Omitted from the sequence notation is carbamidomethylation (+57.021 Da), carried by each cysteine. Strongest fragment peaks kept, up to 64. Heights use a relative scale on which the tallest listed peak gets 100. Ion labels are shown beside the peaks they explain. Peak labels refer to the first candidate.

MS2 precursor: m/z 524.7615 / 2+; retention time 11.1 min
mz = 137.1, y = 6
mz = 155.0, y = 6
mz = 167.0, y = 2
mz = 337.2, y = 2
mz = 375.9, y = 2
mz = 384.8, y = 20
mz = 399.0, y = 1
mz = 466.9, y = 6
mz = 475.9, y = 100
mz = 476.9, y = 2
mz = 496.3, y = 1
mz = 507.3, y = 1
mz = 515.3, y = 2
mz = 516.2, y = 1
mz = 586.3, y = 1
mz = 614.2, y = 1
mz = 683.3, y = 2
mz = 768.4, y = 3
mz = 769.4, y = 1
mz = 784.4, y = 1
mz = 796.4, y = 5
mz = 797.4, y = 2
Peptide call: no reliable match
Precursor neutral mass: 1047.508 Da

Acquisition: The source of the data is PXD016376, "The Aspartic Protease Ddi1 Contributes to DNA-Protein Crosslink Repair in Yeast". The sample originates from Saccharomyces cerevisiae. Experimental condition: material: chromatin fraction. Enzyme used for proteolysis: trypsin. Recorded with HCD fragmentation (instrument: Orbitrap Fusion). Fragments were measured at unit resolution, so match them within 0.5 m/z.